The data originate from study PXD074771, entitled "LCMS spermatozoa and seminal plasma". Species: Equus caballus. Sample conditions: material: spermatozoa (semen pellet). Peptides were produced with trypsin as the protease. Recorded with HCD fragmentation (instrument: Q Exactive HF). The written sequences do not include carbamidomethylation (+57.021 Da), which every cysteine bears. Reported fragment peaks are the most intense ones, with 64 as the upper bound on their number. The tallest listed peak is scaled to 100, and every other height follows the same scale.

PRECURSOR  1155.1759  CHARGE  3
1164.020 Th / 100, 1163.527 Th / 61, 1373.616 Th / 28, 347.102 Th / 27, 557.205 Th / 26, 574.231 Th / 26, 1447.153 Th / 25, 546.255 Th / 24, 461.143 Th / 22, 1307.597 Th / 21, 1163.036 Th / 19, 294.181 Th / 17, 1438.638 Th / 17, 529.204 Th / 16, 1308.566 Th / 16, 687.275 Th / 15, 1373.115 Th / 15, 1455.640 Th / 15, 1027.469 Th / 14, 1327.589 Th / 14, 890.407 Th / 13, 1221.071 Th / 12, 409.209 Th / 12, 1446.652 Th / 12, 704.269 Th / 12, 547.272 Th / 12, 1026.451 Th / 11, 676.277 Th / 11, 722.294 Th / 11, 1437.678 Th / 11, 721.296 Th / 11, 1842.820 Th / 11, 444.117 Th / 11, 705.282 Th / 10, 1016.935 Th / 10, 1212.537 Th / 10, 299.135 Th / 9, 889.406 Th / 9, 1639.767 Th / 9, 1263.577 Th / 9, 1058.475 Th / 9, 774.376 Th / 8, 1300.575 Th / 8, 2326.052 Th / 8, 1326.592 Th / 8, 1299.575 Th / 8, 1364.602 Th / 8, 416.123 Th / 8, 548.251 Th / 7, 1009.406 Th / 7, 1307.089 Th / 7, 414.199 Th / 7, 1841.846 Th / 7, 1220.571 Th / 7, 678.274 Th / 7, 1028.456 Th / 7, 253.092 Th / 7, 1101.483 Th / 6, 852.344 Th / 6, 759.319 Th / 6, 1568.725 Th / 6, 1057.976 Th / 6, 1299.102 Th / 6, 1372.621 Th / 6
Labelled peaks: {"294.181": "y2 +FK", "409.209": "y3 +D", "774.376": "y6 +EVH", "889.406": "y7 +D", "1026.451": "y8 +H", "1212.537": "y9 +W", "1326.592": "y10 +N", "1163.036": "y19++", "347.102": "b3 +CGE", "461.143": "b4 +N", "574.231": "b5 +L", "721.296": "b6 +F", "852.344": "b7 +M", "1308.566": "y10-H2O", "444.117": "b4-NH3", "557.205": "b5-NH3", "704.269": "b6-NH3", "299.135": "int PNS", "414.199": "int GENL", "687.275": "int PNSWSD"}
Proposed sequence: CGENLFMSSIPNSWSDAIQNWHDEVHDFK
Assignment confidence: highly likely, 90%
Other contenders: none in contention
Mods: only the fixed ones | Elemental formula: C152H215N41O49S2 | Theoretical neutral mass: 3462.5034 Da | Mass error: +0.7 ppm | Explained intensity: 31% | Cleavages seen: 13 of 28 | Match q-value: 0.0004 | Stretches of unproven order: C1-E3, S8-I10, P11-Q19, E24-H26, F28-K29